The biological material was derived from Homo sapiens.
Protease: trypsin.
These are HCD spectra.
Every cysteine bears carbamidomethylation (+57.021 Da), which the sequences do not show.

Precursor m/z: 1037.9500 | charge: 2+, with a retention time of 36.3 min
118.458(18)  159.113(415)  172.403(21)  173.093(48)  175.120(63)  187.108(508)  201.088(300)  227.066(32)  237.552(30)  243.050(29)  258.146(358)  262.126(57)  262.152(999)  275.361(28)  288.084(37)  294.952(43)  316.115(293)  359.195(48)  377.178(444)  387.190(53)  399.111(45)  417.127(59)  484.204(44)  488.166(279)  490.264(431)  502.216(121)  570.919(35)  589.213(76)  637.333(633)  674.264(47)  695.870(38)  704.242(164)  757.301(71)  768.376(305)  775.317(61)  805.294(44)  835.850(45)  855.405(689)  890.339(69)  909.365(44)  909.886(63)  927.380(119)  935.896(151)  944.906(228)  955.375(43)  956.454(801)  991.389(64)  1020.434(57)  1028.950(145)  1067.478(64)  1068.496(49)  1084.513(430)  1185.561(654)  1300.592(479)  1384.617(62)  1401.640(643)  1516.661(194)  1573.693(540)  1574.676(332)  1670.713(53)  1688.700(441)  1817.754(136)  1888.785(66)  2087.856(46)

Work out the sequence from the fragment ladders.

The precursor is at m/z 1037.9500, its charge is 2+, and its neutral mass is 2073.885 Da.

In the y series, reading runs from the C-terminus and begins at water plus a proton (19.018):
y1 175.120: +156.102 = R
y2 262.152: +87.032 = S
y3 377.178: +115.026 = D
y4 490.264: +113.086 = L/I
y5 637.333: +147.069 = F
y6 768.376: +131.043 = M
y7 855.405: +87.029 = S
y8 956.454: +101.049 = T
y9 1084.513: +128.059 = Q
y10 1185.561: +101.048 = T
y11 1300.592: +115.031 = D
y12 1401.640: +101.048 = T
y13 1516.661: +115.021 = D
y14 1573.693: +57.032 = G
y16 1817.754: +244.061 = possibly D + E (order not shown)
y17 1888.785: +71.031 = A
Delta (MH+ - last y): 186.11 = possibly S + V (order not shown)

Starting from a proton (1.007), the b series reads from the N-terminus:
b2 187.108: +186.101 = possibly S + V (order not shown)
b3 258.146: +71.038 = A
b4 387.190: +129.044 = E
b5 502.216: +115.026 = possibly D
b7 674.264: +172.048 = possibly D + G (order not shown)
b8 775.317: +101.053 = T
b9 890.339: +115.022 = D
b10 991.389: +101.050 = T

These steps get as far as {186.101}AE{115.026}GDTDTQTSMFLDSR, leaving the gaps open. L stands for leucine or isoleucine, which have the same mass.

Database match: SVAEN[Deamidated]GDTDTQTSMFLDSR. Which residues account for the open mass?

Gap 186.101 -> SV (186.100)
Gap 115.026 -> N[Deamidated] (115.027)
Calculated mass 2073.880 Da; observed 2073.885 Da.

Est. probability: 99%
Explained peaks:
ion	m/z
a2	159.113
int AE-CO	173.093
y1	175.120
b2	187.108
int AE	201.088
b3	258.146
y2	262.152
int N[Deamidated]GD	288.084
int AEN[Deamidated]	316.115
a4	359.195
y3	377.178
b4	387.190
int EN[Deamidated]GD	417.127
b5-H2O	484.204
y4	490.264
b5	502.216
y5	637.333
b7	674.264
b8-H2O	757.301
y6	768.376
b8	775.317
y15-H2O²⁺	835.850
y7	855.405
b9	890.339
y17-H2O²⁺	935.896
y17²⁺	944.906
y8	956.454
b10	991.389
prec-H2O²⁺	1028.950
y9-NH3	1067.478
y9	1084.513
y10	1185.561
y11	1300.592
y12-NH3	1384.617
y12	1401.640
y13	1516.661
y14	1573.693
y15-H2O	1670.713
y15	1688.700
y16	1817.754
y17	1888.785